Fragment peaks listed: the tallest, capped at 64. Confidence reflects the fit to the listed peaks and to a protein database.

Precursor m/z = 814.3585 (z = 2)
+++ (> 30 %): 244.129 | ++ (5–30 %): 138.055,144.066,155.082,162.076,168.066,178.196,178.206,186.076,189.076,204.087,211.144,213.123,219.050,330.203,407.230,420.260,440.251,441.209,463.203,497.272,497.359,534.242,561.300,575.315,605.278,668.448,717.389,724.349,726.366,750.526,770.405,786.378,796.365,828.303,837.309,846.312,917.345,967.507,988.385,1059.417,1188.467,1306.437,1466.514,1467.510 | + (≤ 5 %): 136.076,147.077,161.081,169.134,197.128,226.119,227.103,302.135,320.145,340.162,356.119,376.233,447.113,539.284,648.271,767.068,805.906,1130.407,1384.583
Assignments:
mz,ion
147.077,y2
244.129,y3
440.251,y5
846.312,b9
917.345,b10
988.385,b11
1059.417,b12
1188.467,b13
1384.583,b15
226.119,y3-H2O
828.303,b9-H2O
302.135,int. AET
First choice: GDDAETDAAAAAEPVPGA (prob. 90%)
Mods: none | Chemical formula: C66H102N18O30 | Calculated monoisotopic mass: 1626.7009 Da | Precursor mass error: +0.9 ppm | Explained intensity: 27% | Bonds covered: 7 of 17 | Protein: Small ribosomal subunit protein eS1 (LOC112294934, A9RMS0) | Taxon: Physcomitrium patens | Order not fixed by the main ion series: G1-A9, P14-V15, G17-A18

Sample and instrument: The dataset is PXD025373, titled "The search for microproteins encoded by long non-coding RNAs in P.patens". The sample is from Physcomitrium patens. Sample details: material: gametophore; extract: endogenous peptides. The peptides were analyzed without enzymatic digestion. Spectra were acquired by HCD fragmentation; the instrument was Q Exactive HF.